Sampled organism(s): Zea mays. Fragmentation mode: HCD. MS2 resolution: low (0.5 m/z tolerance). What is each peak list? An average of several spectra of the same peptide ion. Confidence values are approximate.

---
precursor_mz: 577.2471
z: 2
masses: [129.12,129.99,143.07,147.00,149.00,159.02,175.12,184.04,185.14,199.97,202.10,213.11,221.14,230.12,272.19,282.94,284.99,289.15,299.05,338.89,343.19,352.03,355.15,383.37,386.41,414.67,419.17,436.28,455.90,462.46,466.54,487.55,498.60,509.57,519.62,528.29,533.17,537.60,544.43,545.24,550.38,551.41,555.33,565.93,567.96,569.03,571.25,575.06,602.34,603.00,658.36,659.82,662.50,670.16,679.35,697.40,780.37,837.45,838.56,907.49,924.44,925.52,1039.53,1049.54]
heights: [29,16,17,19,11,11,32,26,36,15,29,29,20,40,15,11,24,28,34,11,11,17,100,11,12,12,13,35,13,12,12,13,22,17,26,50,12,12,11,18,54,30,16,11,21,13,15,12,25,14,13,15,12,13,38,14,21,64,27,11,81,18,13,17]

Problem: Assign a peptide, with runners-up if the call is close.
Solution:
1. NDSGTENFNR | 99%

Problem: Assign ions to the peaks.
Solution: y8 924.44 | y7 837.45 | y4 550.38 | b2 230.12 | y5 679.35 | y3 436.28 | b3-H2O 299.05 | y1 175.12 | a2 202.10 | b2-NH3 213.11 | y2 or a3 289.15 | y7 13C 838.56 | y6 780.37 | y8 13C 925.52 | y2-NH3 272.19 | y7 2+ or y3-NH3 419.17 | y9 1039.53

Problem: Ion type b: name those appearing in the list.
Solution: b2.

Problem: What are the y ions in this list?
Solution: y1, y3, y4, y5, y6, y7, y8 and y9.

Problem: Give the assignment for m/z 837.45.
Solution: Assignment for m/z 837.45: y7, i.e. the last 7 residues (GTENFNR), charge 1+.